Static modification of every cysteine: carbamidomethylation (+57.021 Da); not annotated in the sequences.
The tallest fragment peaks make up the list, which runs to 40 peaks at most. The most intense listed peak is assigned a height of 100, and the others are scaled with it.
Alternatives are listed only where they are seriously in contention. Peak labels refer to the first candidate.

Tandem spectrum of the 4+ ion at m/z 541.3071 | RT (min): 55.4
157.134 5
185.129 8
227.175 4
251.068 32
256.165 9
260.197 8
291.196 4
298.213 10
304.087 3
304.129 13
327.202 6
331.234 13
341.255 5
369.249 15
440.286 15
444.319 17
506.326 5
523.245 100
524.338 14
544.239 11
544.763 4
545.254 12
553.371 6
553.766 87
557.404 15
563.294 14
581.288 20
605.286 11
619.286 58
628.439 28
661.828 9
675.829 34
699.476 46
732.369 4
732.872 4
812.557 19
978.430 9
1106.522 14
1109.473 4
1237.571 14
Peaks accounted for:
260.197 y2 +LK
331.234 y3 +A
444.319 y4 +L
557.404 y5 +I
628.439 y6 +A
699.476 y7 +A
812.557 y8 +I
563.294 b5
1106.522 b10
553.766 b10^2
1237.571 b11 +M
619.286 b11^2
675.829 b12^2 +I
732.369 b13^2 +I
544.763 b10-18^2
545.254 b10-17^2
157.134 internal IA-28
185.129 internal IA
227.175 internal II
256.165 internal IAA
298.213 internal IIA
369.249 internal IIAA
544.239 internal PPYAD
732.872 b13^2 13C
Top hit: KPAEHPPYADMIIAAILALK
Certainty: 0.99
Formula: C101H164N24O26S
Monoisotopic mass: 2161.1969 Da
Mass error: +1.1 ppm
Neutral mass: 2161.199 Da
Order taken from the database: K1-H5, P6-D10, L19-K20

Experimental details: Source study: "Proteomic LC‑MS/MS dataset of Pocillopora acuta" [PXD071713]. Sample source (organism): Pocillopora acuta. Digestion was done with trypsin. MS/MS on Q Exactive HF, fragmentation by HCD.